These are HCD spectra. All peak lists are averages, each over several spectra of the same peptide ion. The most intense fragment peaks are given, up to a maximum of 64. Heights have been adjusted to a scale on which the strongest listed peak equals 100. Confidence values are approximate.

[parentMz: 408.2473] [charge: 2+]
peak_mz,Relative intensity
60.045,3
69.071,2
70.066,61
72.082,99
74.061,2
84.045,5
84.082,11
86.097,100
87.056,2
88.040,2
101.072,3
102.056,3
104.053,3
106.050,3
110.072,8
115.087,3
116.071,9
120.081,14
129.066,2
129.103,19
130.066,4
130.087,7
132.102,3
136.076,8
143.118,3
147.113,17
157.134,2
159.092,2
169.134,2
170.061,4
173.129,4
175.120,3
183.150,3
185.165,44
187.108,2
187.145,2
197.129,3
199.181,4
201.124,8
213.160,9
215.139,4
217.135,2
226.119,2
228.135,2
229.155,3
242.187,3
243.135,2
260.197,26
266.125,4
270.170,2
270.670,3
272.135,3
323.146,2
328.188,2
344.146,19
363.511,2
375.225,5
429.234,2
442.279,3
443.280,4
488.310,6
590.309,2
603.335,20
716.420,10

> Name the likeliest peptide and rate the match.
VLDLDIK
How sure: confident
Competing matches: n/a

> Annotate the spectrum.
* 147.113 = y1
* 260.197 = y2
* 375.225 = y3
* 488.310 = y4
* 603.335 = y5
* 716.420 = y6
* 213.160 = b2
* 328.188 = b3
* 129.103 = y1-H2O
* 130.087 = y1-NH3
* 242.187 = y2-H2O
* 185.165 = a2
* 344.146 = internal-DLD
* 72.082 = V immonium
* 84.082 = K-NH3 immonium
* 86.097 = L/I immonium
* 88.040 = D immonium

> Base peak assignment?
The signal at m/z 86.097 corresponds to L/I immonium, namely the immonium ion of leucine or isoleucine.

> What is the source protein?
Ferric enterobactin transport protein FepE (fepE, P26266), residues 91 to 97.